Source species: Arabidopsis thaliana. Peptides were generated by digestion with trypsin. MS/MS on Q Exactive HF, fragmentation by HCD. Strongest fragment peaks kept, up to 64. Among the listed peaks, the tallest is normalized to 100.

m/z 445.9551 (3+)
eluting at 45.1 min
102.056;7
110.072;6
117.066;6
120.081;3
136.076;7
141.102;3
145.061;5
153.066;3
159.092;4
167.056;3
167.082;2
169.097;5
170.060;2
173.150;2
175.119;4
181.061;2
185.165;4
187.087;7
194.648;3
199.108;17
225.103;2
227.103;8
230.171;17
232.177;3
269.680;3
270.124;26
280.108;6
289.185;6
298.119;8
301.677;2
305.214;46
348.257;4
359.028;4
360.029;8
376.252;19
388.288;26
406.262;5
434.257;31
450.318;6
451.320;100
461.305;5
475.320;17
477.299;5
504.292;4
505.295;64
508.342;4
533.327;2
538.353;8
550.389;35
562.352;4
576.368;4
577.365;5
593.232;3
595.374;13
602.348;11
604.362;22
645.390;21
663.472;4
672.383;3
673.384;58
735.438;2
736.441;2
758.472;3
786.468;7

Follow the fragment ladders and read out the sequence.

Precursor (3+) at m/z 445.9551: neutral mass 1334.843 Da.

y ladder as read from the C-terminus, with water plus a proton (19.018) as the base:
y1 451.320: +432.302 = K(+304.21)
y2 550.389: +99.069 = V
y3 663.472: +113.083 = L/I
From the end of the y ladder to the whole peptide (MH+): 672.38 = an unread stretch

The b-ion series, read from the N-terminus, with a start of 1.007 (one proton):
b1 434.257: +433.250 = E with the terminal +304.21
b2 505.295: +71.038 = A
b3 602.348: +97.053 = P
b4 673.384: +71.036 = A
b5 786.468: +113.084 = L/I
Delta (MH+ - H2O - last b): 531.37 = perhaps K(+304.21) + V (order unknown)

The peptide matched here is (tmtpro)-EAPAIVK(tmtpro); its mass is calculated as 1334.842 Da. Caveat: nothing in these steps tells L from I.

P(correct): 0.99
Marked peaks: 451.320: y_1 +K(tmtpro) | 550.389: y_2 +V | 663.472: y_3 +I | 434.257: b_1 +(tmtpro)-E | 505.295: b_2 +A | 602.348: b_3 +P | 673.384: b_4 +A | 786.468: b_5 +I | 406.262: a_1 | 477.299: a_2 | 645.390: a_4 | 758.472: a_5 | 141.102: int(AP-CO) | 169.097: int(AP) | 102.056: immonium E | 305.214: whole tag